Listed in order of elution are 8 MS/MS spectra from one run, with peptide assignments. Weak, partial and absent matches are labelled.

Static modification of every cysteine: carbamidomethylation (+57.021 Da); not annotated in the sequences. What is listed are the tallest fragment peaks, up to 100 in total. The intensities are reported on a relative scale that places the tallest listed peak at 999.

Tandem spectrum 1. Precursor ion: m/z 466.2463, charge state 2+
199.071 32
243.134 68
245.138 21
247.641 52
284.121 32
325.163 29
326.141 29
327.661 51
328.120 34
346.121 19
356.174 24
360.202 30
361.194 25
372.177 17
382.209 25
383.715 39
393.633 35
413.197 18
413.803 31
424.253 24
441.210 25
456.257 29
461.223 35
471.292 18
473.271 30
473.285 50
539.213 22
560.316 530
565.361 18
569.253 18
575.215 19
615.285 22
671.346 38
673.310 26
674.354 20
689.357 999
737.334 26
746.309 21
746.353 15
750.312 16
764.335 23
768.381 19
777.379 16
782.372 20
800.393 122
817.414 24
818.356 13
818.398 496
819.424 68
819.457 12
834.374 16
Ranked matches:
  IEQ[Deamidated]SLQGR (firm)
What each peak is:
mz,ion
689.357,y6
560.316,y5
818.398,y7
800.393,y7-H2O
243.134,b2
473.285,y4
671.346,y6-H2O
360.202,y3
456.257,y4-NH3
372.177,b3

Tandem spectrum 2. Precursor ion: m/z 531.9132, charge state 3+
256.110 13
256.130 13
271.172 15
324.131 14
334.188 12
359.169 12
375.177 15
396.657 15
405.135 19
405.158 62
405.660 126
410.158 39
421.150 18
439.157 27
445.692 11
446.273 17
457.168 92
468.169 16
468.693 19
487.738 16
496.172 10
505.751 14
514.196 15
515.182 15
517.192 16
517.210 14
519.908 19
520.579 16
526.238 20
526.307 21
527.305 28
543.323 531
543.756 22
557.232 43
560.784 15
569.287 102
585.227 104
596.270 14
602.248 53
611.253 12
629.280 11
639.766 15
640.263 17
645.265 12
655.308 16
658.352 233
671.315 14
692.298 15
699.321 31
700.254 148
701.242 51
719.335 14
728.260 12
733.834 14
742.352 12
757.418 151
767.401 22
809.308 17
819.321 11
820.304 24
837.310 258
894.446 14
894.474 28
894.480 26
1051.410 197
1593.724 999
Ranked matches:
  QS[Dehydrated]GSDGADHVDPASLR (tentative)
  QSGS[Dehydrated]DGADHVDPASLR (tentative)
The doubt is over which residue is modified.
What each peak is, taking the likeliest candidate:
mz,ion
1593.724,p
543.323,y5
837.310,b9
658.352,y6
1051.410,b11
757.418,y7
700.254,b8
585.227,b7
569.287,y11(2+)
457.168,b5
557.232,a7
410.158,b9-H2O(2+)
439.157,b5-H2O
894.480,y8
526.238,p-NH3(3+)
468.693,b10(2+)
446.273,y4
324.131,b4-H2O
256.130,int PAS

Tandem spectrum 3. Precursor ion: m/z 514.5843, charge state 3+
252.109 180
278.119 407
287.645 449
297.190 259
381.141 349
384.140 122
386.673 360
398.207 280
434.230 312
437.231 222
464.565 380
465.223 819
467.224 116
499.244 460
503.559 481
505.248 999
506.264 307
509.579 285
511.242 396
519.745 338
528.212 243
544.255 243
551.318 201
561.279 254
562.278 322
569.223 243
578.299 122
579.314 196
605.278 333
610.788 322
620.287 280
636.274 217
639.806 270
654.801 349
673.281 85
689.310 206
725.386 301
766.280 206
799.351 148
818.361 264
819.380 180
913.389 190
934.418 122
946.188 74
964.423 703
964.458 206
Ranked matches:
  NHNVIFE[Dehydrated]NSAEASK (fair)
  NHNVIFENS[Dehydrated]AEASK (speculative)
The doubt is over which residue is modified.
What each peak is, taking the likeliest candidate:
mz,ion
465.223,b4
964.423,y9
287.645,y6-H2O(2+)
654.801,b12(2+)
434.230,y4
725.386,b6
561.279,b5-NH3
689.310,y7-NH3
252.109,b2
819.380,b7-NH3
799.351,y8-H2O
578.299,b5

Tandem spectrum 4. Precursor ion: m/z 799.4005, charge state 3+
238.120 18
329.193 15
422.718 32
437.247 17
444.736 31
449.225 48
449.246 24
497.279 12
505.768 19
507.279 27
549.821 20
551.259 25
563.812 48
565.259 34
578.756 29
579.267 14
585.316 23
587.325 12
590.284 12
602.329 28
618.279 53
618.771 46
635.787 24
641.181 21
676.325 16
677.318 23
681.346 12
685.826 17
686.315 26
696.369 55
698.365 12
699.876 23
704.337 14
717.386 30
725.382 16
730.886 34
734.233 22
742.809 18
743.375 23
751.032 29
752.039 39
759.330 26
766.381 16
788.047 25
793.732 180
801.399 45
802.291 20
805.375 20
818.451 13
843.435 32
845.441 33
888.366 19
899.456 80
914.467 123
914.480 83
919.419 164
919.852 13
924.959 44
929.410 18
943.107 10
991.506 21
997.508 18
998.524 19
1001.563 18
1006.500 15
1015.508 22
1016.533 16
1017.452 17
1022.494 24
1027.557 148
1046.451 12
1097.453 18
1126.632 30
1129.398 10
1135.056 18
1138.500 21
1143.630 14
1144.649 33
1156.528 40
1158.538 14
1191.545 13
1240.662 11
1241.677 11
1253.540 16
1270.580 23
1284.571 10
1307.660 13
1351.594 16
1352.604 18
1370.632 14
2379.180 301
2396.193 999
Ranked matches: unassigned

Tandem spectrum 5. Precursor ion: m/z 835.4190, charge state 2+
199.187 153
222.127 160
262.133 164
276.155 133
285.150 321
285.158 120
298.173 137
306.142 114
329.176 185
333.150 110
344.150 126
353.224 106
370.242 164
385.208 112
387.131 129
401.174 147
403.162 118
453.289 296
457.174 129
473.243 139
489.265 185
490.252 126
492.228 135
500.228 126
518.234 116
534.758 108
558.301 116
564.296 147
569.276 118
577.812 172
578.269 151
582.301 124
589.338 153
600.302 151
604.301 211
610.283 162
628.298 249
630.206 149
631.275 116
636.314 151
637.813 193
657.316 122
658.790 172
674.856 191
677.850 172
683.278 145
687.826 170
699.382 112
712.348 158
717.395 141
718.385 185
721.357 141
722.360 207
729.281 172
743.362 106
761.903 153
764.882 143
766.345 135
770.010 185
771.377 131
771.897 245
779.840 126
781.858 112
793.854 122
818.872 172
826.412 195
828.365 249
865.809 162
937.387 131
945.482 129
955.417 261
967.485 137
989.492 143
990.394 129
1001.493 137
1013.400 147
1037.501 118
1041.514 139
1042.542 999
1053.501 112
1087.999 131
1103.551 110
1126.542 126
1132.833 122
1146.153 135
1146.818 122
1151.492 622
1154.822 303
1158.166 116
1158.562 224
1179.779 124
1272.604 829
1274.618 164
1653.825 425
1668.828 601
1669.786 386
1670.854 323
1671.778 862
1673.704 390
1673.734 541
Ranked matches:
  GAVGIN[Deamidated]DPDIEVNVEK (tentative)
What each peak is:
mz,ion
1042.542,y9
1272.604,y11
628.298,b7
826.412,p-H2O(2+)
489.265,y4
610.283,b7-H2O
600.302,a7
473.243,y8(2+)
276.155,y2
771.377,y14(2+)
945.482,y8
285.158,b4

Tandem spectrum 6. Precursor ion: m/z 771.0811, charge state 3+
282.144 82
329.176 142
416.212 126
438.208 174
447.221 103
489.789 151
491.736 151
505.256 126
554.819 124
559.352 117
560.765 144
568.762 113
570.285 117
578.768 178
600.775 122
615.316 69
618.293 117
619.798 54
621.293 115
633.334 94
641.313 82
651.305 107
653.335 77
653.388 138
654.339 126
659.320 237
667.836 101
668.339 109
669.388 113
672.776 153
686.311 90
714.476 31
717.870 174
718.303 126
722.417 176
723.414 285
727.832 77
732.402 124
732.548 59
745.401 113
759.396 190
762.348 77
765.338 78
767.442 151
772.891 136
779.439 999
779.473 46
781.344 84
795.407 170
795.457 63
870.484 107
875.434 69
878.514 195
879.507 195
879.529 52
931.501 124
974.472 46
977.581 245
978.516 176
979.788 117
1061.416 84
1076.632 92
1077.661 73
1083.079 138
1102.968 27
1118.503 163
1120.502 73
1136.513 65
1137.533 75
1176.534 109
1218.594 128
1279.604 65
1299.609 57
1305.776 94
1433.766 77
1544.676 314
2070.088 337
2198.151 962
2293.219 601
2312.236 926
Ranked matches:
  LQPESQN[Ammonia-loss]LNEVVVVGYGVQKK (speculative)
  LQPESQ[Ammonia-loss]NLNEVVVVGYGVQKK (speculative)
  LQ[Ammonia-loss]PESQNLNEVVVVGYGVQKK (speculative)
The doubt is over which residue is modified.
What each peak is, taking the likeliest candidate:
mz,ion
779.439,y7
2198.151,y20
2070.088,y19
977.581,y9
878.514,y8
722.417,y6
978.516,y18-NH3(2+)
1118.503,b10-H2O
1083.079,b20(2+)
559.352,y5
870.484,y16-NH3(2+)
1076.632,y10
762.348,b7-H2O
875.434,b8-H2O
1136.513,b10

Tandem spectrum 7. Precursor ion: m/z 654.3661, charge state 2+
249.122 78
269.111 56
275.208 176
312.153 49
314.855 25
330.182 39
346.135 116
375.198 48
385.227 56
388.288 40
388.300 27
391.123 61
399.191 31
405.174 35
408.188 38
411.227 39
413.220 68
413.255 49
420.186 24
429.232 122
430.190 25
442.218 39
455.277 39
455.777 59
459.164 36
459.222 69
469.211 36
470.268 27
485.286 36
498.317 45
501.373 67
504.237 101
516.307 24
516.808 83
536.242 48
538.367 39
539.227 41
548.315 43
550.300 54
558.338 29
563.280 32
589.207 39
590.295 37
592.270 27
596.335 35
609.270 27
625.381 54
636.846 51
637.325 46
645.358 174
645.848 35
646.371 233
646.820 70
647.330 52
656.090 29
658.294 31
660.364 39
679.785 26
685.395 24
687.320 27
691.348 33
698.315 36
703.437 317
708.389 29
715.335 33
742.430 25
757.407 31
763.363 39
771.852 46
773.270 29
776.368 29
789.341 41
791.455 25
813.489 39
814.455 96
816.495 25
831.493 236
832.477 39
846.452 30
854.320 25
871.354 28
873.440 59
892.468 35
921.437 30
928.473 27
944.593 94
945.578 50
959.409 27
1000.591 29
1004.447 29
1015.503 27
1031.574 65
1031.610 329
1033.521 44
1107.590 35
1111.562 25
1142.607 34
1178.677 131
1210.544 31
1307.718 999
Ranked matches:
  EFSLQSDIIKK (firm)
What each peak is:
mz,ion
1307.718,p
1031.610,y9
703.437,y6
831.493,y7
275.208,y2
645.358,p-H2O(2+)
1178.677,y10
429.232,int SDII
346.135,b3-H2O
814.455,y7-NH3
249.122,a2
459.222,b4-H2O
501.373,y4
1033.521,b9
789.341,b7-H2O
388.288,y3
813.489,y7-H2O
645.848,p-NH3(2+)
1015.503,b9-H2O
516.307,y9(2+)

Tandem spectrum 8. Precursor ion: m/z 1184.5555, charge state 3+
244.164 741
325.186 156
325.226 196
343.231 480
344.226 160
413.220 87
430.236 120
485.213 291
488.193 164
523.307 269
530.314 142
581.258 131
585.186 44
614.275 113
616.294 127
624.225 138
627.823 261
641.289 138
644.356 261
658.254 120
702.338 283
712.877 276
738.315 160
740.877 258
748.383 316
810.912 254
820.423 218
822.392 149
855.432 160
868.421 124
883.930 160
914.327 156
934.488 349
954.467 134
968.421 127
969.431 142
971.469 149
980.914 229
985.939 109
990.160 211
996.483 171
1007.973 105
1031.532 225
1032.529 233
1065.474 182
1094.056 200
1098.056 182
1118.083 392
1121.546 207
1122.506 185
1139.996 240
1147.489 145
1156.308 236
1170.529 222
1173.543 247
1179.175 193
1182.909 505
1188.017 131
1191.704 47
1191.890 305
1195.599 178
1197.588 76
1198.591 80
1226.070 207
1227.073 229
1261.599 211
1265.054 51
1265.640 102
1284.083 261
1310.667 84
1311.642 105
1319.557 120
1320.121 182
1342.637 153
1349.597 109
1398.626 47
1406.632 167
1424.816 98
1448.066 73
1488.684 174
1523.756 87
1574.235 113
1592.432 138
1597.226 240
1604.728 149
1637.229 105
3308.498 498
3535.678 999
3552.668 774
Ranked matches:
  DLLSFYEYDGDN[Deamidated]GPVVQGSALGGLNNDPNWVPK (tentative)
  DLLSFYEYDGDNGPVVQGSALGGLNN[Deamidated]DPNWVPK (speculative)
  DLLSFYEYDGDNGPVVQGSALGGLN[Deamidated]NDPNWVPK (speculative)
The doubt is over which residue is modified.
What each peak is, taking the likeliest candidate:
mz,ion
244.164,y2
3308.498,b31
343.231,y3
810.912,y16-H2O(2+)
1597.226,y30-NH3(2+)
1031.532,y20(2+)
1488.684,y28(2+)
855.432,y7
883.930,y17(2+)
1342.637,y26(2+)
868.421,b7
1310.667,y12
1398.626,y27-NH3(2+)

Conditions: The sample derives from Flavobacterium johnsoniae. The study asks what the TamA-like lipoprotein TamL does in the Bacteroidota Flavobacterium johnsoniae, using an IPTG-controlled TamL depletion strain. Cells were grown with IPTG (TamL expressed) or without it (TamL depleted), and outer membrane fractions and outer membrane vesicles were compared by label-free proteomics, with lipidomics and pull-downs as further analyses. Recorded for this sample: medium: CYE medium. Proteolytic enzyme: trypsin. Note that the instrument was timsTOF Pro.